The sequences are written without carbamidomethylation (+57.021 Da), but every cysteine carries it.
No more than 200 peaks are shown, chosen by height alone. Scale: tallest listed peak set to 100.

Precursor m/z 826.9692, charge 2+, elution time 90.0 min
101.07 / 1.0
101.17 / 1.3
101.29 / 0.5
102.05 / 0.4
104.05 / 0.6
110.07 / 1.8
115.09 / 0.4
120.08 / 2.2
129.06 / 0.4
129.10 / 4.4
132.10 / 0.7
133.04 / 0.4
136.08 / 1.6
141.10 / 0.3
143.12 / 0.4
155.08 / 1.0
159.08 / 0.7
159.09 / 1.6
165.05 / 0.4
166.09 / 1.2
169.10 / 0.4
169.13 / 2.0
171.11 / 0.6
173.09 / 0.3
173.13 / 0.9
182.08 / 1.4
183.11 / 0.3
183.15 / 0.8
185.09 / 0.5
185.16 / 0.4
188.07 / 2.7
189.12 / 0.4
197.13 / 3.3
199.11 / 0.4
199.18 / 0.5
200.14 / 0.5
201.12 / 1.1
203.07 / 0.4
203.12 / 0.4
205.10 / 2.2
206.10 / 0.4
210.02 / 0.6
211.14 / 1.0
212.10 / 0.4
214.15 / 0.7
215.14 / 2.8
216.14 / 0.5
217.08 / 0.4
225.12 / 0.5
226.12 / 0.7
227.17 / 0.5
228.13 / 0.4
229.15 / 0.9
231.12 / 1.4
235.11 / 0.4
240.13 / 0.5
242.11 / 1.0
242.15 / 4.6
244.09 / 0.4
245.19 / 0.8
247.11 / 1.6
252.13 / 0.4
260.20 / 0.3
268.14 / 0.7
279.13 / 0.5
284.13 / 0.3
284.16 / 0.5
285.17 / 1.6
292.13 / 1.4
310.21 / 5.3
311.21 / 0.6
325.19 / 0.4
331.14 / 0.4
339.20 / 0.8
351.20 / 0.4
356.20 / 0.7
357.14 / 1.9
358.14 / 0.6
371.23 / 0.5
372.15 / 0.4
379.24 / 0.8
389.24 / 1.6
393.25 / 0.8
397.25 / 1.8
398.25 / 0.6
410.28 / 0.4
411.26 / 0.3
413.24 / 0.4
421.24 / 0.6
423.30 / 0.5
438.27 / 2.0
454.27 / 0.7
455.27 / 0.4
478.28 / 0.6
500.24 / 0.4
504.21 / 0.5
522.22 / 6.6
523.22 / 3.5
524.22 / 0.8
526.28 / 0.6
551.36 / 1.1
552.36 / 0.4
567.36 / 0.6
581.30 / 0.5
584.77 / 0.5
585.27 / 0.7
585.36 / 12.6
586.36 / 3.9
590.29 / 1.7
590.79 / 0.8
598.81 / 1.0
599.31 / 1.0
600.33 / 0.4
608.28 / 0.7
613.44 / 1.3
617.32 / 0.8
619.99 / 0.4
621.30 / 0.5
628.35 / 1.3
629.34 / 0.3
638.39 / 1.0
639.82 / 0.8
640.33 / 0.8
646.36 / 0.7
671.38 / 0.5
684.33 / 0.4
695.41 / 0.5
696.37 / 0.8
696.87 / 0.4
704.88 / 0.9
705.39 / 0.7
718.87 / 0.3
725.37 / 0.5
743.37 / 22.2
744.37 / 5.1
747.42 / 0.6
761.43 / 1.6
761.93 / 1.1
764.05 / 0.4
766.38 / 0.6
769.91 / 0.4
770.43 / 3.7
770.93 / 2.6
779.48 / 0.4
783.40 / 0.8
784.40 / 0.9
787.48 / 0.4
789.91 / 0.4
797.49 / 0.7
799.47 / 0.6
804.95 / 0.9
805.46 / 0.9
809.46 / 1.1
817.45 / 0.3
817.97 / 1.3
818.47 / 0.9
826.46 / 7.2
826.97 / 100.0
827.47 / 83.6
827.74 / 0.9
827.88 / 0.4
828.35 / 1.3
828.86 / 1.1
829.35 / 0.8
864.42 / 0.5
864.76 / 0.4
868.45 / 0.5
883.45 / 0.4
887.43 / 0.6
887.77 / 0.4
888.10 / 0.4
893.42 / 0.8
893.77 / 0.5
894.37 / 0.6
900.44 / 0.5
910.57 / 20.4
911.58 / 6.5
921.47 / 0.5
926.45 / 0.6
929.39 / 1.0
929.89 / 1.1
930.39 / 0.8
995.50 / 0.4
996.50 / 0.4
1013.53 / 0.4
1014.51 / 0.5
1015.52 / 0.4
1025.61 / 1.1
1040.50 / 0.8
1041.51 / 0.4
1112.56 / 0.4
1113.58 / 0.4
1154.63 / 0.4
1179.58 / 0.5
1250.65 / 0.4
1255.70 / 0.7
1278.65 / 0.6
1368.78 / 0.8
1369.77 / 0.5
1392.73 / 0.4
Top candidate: AGRLTEDPAERVLLL
Match probability: 99%
Calculated monoisotopic mass: 1651.9257 Da
Cleavages seen: 10 of 14
Protein: Choline dehydrogenase, mitochondrial (CHDH, Q8NE62)
Species: Homo sapiens
Residues the ladder does not order: A1-G2, P8-E10, V12-L13
Labelled peaks: [(826.97, "precursor(2+)"), (827.47, "precursor(2+) 13C"), (743.37, "b7"), (910.57, "y8"), (911.58, "y8 13C"), (744.37, "b7 13C"), (590.29, "b11-NH3(2+)"), (761.43, "b14(2+)"), (285.17, "b3"), (613.44, "y5"), (628.35, "b6"), (817.97, "precursor-H2O(2+)"), (1025.61, "y9"), (761.93, "b14(2+) 13C"), (599.31, "b11(2+) 13C"), (101.07, "a2"), (598.81, "b11(2+)"), (818.47, "precursor-H2O(2+) 13C"), (704.88, "b13(2+)"), (1368.78, "y12"), (1040.50, "b10"), (639.82, "b12-NH3(2+)"), (245.19, "y2"), (696.37, "b13-NH3(2+)"), (590.79, "b11-NH3(2+) 13C"), (640.33, "b12-NH3(2+) 13C"), (705.39, "b13(2+) 13C"), (268.14, "b3-NH3"), (1255.70, "y11"), (132.10, "y1"), (1278.65, "b12-NH3"), (725.37, "b7-H2O"), (1179.58, "b11-NH3"), (227.17, "y2-H2O"), (102.05, "immonium E"), (1154.63, "y10"), (129.06, "b2"), (1041.51, "b10 13C"), (696.87, "b13-NH3(2+) 13C"), (284.13, "internal DPA")]

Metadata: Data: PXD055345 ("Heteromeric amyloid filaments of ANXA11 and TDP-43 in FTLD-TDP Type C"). Derived from Homo sapiens. Recorded for this sample: material: prefrontal cortex, sarkosyl-insoluble filament extract; clinical group: FTLD-TDP type C; extract: sarkosyl-insoluble, chymotrypsin digest; fraction: 3. Cleavage enzyme: chymotrypsin. The measurements used Q Exactive Plus as the mass spectrometer and HCD for fragmentation.